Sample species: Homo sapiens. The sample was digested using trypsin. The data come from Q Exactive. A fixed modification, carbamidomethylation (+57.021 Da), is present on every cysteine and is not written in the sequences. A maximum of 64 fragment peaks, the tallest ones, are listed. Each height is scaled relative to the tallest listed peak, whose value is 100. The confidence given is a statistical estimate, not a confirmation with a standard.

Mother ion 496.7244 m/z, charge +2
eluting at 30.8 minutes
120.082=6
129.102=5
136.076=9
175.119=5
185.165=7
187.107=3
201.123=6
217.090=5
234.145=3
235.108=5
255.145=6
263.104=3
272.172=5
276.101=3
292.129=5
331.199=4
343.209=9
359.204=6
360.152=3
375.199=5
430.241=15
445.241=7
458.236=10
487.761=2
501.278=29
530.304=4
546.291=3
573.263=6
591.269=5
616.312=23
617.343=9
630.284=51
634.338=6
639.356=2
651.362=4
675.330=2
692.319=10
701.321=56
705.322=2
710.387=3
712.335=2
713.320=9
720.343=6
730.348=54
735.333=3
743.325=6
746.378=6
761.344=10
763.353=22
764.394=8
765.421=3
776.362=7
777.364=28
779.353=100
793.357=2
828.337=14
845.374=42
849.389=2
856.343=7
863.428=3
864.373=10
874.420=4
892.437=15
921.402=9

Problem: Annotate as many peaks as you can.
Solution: 175.12 -> y1, 272.17 -> y2, 359.20 -> y3, 430.24 -> y4, 501.28 -> y5, 730.35 -> y7, 845.37 -> y8, 263.10 -> b2, 255.15 -> y2-NH3, 712.34 -> y7-H2O, 713.32 -> y7-NH3, 235.11 -> a2, 120.08 -> Imm-F

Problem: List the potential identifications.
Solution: FDNDAASPR - 0.99
Likely also present: VISTTDAER, 2+, precursor 496.26. Ions: 375.20 -> y3, 591.27 -> y5, 692.32 -> y6, 779.35 -> y7, 892.44 -> y8